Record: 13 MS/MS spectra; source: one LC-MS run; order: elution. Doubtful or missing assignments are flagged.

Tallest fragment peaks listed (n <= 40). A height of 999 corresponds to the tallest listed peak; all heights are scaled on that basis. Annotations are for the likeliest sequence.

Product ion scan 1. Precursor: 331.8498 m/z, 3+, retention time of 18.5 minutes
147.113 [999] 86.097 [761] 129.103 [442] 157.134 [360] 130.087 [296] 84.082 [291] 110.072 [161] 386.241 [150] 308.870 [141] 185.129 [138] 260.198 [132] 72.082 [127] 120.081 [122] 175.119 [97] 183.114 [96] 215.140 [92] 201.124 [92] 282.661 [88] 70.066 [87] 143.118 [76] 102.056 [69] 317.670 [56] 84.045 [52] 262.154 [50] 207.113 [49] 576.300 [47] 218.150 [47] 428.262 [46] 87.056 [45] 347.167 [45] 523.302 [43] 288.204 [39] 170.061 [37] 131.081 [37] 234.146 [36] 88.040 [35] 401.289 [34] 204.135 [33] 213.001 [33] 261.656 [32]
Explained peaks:
| m/z | ion |
|---|---|
| 70.066 | imm(P) |
| 72.082 | imm(V) |
| 84.045 | imm(E-H2O) |
| 84.082 | imm(K-NH3) |
| 86.097 | imm(L/I) |
| 102.056 | imm(E) |
| 110.072 | imm(H) |
| 129.103 | y1-H2O |
| 130.087 | y1-NH3 |
| 147.113 | y1 |
| 201.124 | y2-NH3 |
| 215.140 | a2 |
| 218.150 | y2 |
| 262.154 | y5 2+ |
| 317.670 | y6-H2O 2+ |
| 386.241 | y4 |
| 523.302 | y5 |
Putative peptide: LEVEHPAAK [0.98]
Calculated mass: 992.5291 Da | Precursor mass error: -1.5 ppm | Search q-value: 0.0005 | Protein match: T-complex protein 1 subunit alpha (TCP1, P17987) | Protein positions: 65-73 | Organism: Homo sapiens

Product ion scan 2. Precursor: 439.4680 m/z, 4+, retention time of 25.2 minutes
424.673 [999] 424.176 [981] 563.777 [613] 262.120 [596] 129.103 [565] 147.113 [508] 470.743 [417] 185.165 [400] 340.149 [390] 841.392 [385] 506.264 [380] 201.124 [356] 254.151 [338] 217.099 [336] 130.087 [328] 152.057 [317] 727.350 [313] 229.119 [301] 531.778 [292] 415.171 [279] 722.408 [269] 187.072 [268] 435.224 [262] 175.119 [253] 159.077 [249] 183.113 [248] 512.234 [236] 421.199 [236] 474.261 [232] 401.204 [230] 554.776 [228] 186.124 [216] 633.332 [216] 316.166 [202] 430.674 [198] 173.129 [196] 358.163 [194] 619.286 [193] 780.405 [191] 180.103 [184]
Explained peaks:
| m/z | ion |
|---|---|
| 129.103 | y1-H2O |
| 130.087 | y1-NH3 |
| 147.113 | y1 |
| 254.151 | b3-H2O |
| 340.149 | int VEE-H2O |
| 358.163 | int VEE |
| 401.204 | b4 |
| 435.224 | y7 2+ |
| 470.743 | y8 2+ |
| 474.261 | y9-CH4SO 2+ |
| 506.264 | y9 2+ |
| 512.234 | b5-H2O |
| 531.778 | y10-CH4SO 2+ |
| 554.776 | y10-H2O 2+ |
| 563.777 | y10 2+ |
| 722.408 | y6 |
| 727.350 | b14-H2O 2+ |
Putative peptide: ATVEEVDAAM(+15.99)NARPHK [0.90]
Calculated mass: 1753.8417 Da | Precursor mass error: +0.7 ppm | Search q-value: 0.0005

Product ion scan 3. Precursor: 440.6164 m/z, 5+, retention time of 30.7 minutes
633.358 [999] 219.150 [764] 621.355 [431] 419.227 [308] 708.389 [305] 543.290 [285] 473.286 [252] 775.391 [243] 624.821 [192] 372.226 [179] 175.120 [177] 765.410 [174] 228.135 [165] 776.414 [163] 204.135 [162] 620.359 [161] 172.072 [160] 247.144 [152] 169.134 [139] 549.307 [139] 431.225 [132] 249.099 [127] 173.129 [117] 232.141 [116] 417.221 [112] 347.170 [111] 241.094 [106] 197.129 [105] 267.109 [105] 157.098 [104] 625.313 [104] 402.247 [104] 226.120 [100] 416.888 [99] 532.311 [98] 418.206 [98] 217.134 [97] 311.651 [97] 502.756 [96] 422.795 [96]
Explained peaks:
| m/z | ion |
|---|---|
| 157.098 | b2 |
| 204.135 | y2 |
| 228.135 | b3 |
| 417.221 | y7 2+ |
| 502.756 | y10 2+ |
| 624.821 | y12 2+ |
Putative peptide: GVAM(+15.99)NPVEHPFGGGNHQHIGK [0.75]

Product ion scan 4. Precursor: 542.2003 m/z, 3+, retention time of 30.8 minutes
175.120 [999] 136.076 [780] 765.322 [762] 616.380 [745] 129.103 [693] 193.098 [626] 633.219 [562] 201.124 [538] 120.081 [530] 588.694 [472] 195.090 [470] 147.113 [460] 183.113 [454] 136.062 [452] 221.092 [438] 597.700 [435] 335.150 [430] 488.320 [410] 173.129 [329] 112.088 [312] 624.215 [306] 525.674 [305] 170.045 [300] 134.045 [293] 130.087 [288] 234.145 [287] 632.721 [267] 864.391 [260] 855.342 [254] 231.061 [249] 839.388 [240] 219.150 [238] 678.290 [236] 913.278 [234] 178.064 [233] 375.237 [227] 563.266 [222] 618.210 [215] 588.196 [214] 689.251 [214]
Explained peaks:
| m/z | ion |
|---|---|
| 134.045 | y1 |
| 136.076 | imm(Y) |
| 195.090 | b2 |
| 231.061 | y2-NH3 |
| 588.196 | b11-H2O 2+ |
| 632.721 | b12 2+ |
| 689.251 | b13 2+ |
Putative peptide: HGSYEDAVHSGALND + an iron(III) ion in place of three protons (+52.911 Da) (site open) [0.40]

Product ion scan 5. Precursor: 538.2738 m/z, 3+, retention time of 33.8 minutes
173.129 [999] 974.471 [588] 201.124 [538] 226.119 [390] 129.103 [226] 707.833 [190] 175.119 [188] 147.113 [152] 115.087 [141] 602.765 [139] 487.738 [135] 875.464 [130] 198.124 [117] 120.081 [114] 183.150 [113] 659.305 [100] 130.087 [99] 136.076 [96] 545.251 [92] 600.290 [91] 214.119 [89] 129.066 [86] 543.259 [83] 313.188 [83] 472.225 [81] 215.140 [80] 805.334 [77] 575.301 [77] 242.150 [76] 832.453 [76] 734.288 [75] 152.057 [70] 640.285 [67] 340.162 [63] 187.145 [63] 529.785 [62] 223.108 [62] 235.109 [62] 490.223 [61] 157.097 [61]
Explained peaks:
| m/z | ion |
|---|---|
| 120.081 | imm(F) |
| 129.103 | y1-H2O |
| 130.087 | y1-NH3 |
| 147.113 | y1 |
| 173.129 | a2 |
| 198.124 | int PQ-CO |
| 201.124 | b2 |
| 214.119 | int VN |
| 226.119 | int PQ |
| 235.109 | int FS |
| 340.162 | int NPQ |
| 487.738 | y9 2+ |
| 543.259 | y10-NH3 2+ |
| 600.290 | y11 2+ |
| 640.285 | int PSNGHF |
| 974.471 | y9 |
Putative peptide: SLVNPQPSNGHFSTK [0.80]

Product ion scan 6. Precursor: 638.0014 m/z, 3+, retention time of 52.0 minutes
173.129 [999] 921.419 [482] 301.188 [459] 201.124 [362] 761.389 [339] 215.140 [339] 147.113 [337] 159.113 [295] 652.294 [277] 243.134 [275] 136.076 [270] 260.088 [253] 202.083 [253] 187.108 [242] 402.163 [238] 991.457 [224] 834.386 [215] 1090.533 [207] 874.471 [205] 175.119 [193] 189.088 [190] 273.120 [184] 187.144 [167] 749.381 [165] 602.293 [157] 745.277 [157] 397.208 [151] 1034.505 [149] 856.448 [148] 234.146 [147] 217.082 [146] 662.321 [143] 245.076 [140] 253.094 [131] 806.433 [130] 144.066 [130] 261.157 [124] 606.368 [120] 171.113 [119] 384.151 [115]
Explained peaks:
| m/z | ion |
|---|---|
| 136.076 | imm(Y) |
| 147.113 | y1 |
| 173.129 | a2 |
| 201.124 | b2 |
| 234.146 | y2 |
| 397.208 | y3 |
| 749.381 | y13 2+ |
| 856.448 | y15 2+ |
Putative peptide: SLTLNTNHGHILVDYSK [0.70]

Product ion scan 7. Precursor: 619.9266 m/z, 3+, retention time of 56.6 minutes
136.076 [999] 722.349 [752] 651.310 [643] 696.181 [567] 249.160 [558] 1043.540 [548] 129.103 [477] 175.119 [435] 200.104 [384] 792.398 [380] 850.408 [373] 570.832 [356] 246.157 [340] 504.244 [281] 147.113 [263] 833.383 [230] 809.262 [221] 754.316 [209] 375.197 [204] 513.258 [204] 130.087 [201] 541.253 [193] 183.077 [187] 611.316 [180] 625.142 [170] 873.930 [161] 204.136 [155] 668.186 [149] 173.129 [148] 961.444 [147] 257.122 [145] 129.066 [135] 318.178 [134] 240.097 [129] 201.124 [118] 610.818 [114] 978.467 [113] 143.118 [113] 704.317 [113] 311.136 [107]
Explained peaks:
| m/z | ion |
|---|---|
| 175.119 | y1 |
| 183.077 | b2-NH3 |
| 200.104 | b2 |
| 246.157 | y2 |
| 311.136 | b3-NH3 |
| 375.197 | y3 |
| 504.244 | y4 |
| 625.142 | b5 |
| 651.310 | y5 |
| 668.186 | a6 |
| 696.181 | b6 |
| 722.349 | y6 |
| 809.262 | b7 |
| 833.383 | y7-NH3 |
| 850.408 | y7 |
| 961.444 | y8-NH3 |
| 978.467 | y8 |
Putative peptide: AQQEDALAQQAFEEAR plus an iron(III) ion in place of three protons (+52.911 Da), site not determined [0.90]
Protein match: Core-binding factor subunit beta (CBFB, Q13951) | Protein positions: 132-147 | Organism: Homo sapiens

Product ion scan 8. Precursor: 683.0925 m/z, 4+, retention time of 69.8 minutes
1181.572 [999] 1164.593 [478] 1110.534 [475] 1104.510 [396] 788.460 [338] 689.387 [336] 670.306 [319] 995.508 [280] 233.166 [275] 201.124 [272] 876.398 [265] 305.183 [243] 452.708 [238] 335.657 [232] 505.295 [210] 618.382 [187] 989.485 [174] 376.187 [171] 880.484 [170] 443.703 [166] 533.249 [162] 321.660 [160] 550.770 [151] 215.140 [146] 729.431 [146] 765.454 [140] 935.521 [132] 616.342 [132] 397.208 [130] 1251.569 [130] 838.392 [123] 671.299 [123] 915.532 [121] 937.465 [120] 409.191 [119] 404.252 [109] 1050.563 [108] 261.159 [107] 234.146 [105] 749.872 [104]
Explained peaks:
| m/z | ion |
|---|---|
| 234.146 | y2 |
| 335.657 | b5 2+ |
| 397.208 | y3 |
| 409.191 | b6 2+ |
| 443.703 | b7-H2O 2+ |
| 452.708 | b7 2+ |
| 533.249 | b4 |
| 550.770 | b9-H2O 2+ |
| 670.306 | b5 |
| 749.872 | y13 2+ |
Putative peptide: DRFNHFSLTLNTN(+0.98)HGHILVDYSK [0.45] or DRFNHFSLTLN(+0.98)TNHGHILVDYSK [0.40]
Positional isomers that this scan does not fully resolve.

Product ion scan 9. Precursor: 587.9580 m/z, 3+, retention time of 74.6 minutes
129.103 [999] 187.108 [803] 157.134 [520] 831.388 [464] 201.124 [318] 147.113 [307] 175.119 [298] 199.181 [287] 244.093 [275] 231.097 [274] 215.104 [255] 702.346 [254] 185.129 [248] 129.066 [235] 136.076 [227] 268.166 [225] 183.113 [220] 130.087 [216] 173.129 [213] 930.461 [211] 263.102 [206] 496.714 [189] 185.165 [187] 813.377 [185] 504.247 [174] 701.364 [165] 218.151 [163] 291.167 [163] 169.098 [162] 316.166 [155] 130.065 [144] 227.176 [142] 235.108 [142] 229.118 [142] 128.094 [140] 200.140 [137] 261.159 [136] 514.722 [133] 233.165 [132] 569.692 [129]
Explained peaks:
| m/z | ion |
|---|---|
| 129.066 | b2 |
| 129.103 | y1-H2O |
| 130.087 | y1-NH3 |
| 147.113 | y1 |
| 244.093 | b3 |
| 291.167 | y3 |
| 504.247 | b5 |
| 701.364 | y8 |
| 813.377 | y9-NH3 |
Putative peptide: GADFLVTEVENGGS(-18.01)LGSK [0.20] or GADFLVT(-18.01)EVENGGSLGSK [0.05] or GADFLVTEVE(-18.01)NGGSLGSK [0.05]
Positional isomers that this scan does not fully resolve.

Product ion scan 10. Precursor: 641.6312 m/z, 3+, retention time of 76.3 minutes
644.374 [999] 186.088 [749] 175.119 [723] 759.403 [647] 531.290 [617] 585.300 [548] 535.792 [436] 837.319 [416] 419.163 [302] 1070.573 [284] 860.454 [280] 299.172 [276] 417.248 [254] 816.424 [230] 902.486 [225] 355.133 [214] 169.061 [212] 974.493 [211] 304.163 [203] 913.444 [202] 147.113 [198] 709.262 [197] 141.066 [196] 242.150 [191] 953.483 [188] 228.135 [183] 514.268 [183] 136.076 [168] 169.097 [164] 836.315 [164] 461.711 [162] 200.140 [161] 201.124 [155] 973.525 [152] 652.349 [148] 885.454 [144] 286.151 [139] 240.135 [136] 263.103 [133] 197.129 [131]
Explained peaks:
| m/z | ion |
|---|---|
| 169.061 | b2-NH3 |
| 175.119 | y1 |
| 186.088 | b2 |
| 200.140 | int NL-CO |
| 228.135 | int NL |
| 242.150 | int LQ |
| 286.151 | y2-H2O |
| 299.172 | b3 |
| 304.163 | y2 |
| 417.248 | y3 |
| 514.268 | y4-NH3 |
| 531.290 | y4 |
| 644.374 | y5 |
| 759.403 | y6 |
| 836.315 | b7 |
| 860.454 | y7 |
| 974.493 | y8 |
Putative peptide: ANLQIDQINTDLNLER and an iron(III) ion in place of three protons (+52.911 Da), position not fixed by the fragments [0.90]
Protein match: Myosin-9 (MYH9, P35579) | Protein positions: 1755-1770 | Organism: Homo sapiens

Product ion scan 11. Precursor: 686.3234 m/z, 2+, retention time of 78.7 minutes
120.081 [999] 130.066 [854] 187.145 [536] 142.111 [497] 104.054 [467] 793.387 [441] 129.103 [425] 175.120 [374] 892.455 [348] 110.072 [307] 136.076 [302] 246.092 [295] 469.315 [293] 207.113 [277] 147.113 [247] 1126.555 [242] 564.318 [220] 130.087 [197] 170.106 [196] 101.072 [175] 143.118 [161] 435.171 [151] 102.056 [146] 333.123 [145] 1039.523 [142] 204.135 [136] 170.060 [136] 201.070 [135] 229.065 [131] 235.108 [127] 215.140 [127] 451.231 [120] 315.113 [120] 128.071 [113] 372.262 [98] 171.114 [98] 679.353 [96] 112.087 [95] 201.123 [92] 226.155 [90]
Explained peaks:
| m/z | ion |
|---|---|
| 102.056 | imm(E) |
| 104.054 | imm(M) |
| 112.087 | imm(R-NH3) |
| 120.081 | imm(F) |
| 175.120 | y1 |
| 207.113 | int SF-CO |
| 229.065 | b2-NH3 |
| 235.108 | int SF |
| 246.092 | b2 |
| 315.113 | b3-H2O |
| 333.123 | b3 |
| 451.231 | y3 |
| 564.318 | y4 |
| 793.387 | y6 |
| 892.455 | y7 |
| 1039.523 | y8 |
| 1126.555 | y9 |
Putative peptide: MNSFVNDIFER [0.99]
Calculated mass: 1370.6289 Da | Precursor mass error: +2.4 ppm | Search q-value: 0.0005

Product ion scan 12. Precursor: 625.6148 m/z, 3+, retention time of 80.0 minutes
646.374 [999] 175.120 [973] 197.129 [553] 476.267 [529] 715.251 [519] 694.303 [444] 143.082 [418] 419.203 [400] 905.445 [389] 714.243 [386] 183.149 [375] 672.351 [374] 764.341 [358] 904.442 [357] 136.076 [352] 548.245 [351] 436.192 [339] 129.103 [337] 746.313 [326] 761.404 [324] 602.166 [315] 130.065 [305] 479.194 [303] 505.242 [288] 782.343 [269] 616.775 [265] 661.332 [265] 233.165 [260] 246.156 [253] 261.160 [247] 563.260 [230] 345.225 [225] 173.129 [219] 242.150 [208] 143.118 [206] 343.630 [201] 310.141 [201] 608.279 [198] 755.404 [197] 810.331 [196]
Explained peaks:
| m/z | ion |
|---|---|
| 175.120 | y1 |
| 246.156 | y2 |
| 345.225 | y3 |
| 419.203 | b3 |
| 476.267 | y4 |
| 646.374 | y6 |
| 714.243 | b5 |
| 761.404 | y7 |
Putative peptide: RFDEILEASDGIMVAR with an iron(III) ion in place of three protons (+52.911 Da); the site is not settled [0.90]
Protein match: Pyruvate kinase PKM (PKM, P14618) | Protein positions: 279-294 | Organism: Homo sapiens

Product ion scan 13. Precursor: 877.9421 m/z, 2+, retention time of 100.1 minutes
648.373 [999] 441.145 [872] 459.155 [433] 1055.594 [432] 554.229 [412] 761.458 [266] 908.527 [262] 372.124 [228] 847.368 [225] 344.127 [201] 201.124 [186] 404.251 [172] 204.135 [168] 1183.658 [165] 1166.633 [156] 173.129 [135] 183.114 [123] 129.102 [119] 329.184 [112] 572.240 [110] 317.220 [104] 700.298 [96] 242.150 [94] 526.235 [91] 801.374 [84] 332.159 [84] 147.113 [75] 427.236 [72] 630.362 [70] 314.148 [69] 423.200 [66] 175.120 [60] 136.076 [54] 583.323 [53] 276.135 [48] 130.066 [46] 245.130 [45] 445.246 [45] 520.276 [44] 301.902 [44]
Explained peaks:
| m/z | ion |
|---|---|
| 129.102 | y1-H2O |
| 147.113 | y1 |
| 173.129 | int IS-CO |
| 183.114 | int IS-H2O |
| 201.124 | int IS |
| 204.135 | y2 |
| 242.150 | int LQ |
| 245.130 | int PF |
| 276.135 | int QF |
| 314.148 | int PFS-H2O |
| 317.220 | y3 |
| 329.184 | int SLQ |
| 332.159 | int PFS |
| 344.127 | a3 |
| 372.124 | b3 |
| 404.251 | y4 |
| 441.145 | b4-H2O |
| 445.246 | int LPFS |
| 459.155 | b4 |
| 554.229 | b5-H2O |
| 572.240 | b5 |
| 583.323 | y10-H2O 2+ |
| 630.362 | y6-H2O |
| 648.373 | y6 |
| 700.298 | b6 |
| 761.458 | y7 |
| 847.368 | b7 |
| 908.527 | y8 |
| 1055.594 | y9 |
| 1166.633 | y10-NH3 |
| 1183.658 | y10 |
Putative peptide: C(+39.99)DISLQFFLPFSLGK [0.70]

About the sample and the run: Origin (species): Homo sapiens. Sample details: treatment: vehicle (DMSO); time: 7 h; method: label-free. Digestion was done with trypsin. Which fragmentation method? HCD.